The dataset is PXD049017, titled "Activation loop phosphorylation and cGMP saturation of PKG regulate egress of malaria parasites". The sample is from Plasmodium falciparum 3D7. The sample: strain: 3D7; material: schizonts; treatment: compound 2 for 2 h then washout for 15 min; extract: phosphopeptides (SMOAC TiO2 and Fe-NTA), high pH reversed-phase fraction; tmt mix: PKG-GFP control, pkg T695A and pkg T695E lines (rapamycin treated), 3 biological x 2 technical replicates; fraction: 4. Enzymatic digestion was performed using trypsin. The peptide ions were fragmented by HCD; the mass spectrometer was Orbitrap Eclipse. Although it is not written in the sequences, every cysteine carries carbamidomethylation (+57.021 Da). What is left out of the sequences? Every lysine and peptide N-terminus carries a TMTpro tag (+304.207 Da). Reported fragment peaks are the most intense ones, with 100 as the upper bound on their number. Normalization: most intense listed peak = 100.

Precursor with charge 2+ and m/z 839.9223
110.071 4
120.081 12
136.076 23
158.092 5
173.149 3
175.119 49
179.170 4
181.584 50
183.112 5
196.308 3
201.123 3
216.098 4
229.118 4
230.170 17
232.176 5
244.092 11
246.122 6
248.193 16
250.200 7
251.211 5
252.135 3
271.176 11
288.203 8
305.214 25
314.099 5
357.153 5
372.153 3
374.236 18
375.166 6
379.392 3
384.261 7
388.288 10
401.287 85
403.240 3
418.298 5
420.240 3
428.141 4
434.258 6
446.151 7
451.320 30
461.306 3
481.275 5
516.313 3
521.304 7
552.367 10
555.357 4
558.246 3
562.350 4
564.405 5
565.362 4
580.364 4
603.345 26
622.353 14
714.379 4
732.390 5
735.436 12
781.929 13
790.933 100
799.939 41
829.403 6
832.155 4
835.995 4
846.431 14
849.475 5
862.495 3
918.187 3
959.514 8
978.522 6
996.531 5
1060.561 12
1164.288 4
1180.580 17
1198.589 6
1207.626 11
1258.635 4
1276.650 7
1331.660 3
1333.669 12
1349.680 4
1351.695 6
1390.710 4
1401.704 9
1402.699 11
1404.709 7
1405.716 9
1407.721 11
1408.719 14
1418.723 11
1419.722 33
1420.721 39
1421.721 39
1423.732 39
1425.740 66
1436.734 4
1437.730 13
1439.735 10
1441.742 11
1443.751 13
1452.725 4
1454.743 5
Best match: S(ph)FTINESDLLR
Probability correct: 99%
Alternatives: none
Calculated mass: 1677.8300 Da | Mass error: +0.1 ppm | Intensity explained: 37% | Cleavages seen: 10 of 10 | Measured neutral mass: 1677.830 Da | Stretches of unproven order: none
Marked peaks: {"F immonium": 120.08, "y1-NH3": 158.09, "y1": 175.12, "y2-NH3": 271.18, "y2": 288.20, "tag ion": 305.21, "y3-NH3": 384.26, "y3": 401.29, "internal-NESD": 446.15, "y4": 516.31, "b2-H3PO4": 521.30, "y5": 603.35, "b3-H3PO4": 622.35, "y6-H2O": 714.38, "y6": 732.39, "b4-H3PO4": 735.44, "parent-H3PO4++": 790.93, "y7-NH3": 829.40, "y7": 846.43, "b5-H3PO4": 849.48, "y8": 959.51, "b6-H3PO4": 978.52, "y9": 1060.56, "b8-H3PO4": 1180.58, "y10": 1207.63}